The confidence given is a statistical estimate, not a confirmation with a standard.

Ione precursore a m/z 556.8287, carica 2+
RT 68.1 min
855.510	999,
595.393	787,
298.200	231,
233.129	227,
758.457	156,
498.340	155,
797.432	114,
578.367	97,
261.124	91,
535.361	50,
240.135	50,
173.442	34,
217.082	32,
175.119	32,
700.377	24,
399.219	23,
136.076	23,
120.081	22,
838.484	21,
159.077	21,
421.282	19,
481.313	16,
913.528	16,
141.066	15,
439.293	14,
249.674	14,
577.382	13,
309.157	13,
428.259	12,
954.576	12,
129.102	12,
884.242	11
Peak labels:
mz,ion
175.119,y1
498.340,y4
595.393,y5
298.200,y5(2+)
758.457,y6
855.510,y7
428.259,y7(2+)
954.576,y8
159.077,b2
481.313,y4-NH3
578.367,y5-NH3
838.484,y7-NH3
141.066,b2-H2O
240.135,b3-H2O
233.129,int PY-CO
261.124,int PY
421.282,int PPLL
136.076,Imm-Y
Best match: ASVPYPPLLR [0.99]
Modified residues: none; Formula: C53H85N13O13; Monoisotopic mass: 1111.6390 Da; Precursor mass error: +3.5 ppm; Intensity explained: 88%; Cleavages seen: 6 of 9; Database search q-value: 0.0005; Protein's organism: Homo sapiens; Measured neutral mass: 1111.643 Da; Order taken from the database: A1-S2, P7-L9

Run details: Species sampled: Homo sapiens. No digest: the peptides were measured without adding a protease. Data were collected on Orbitrap Fusion.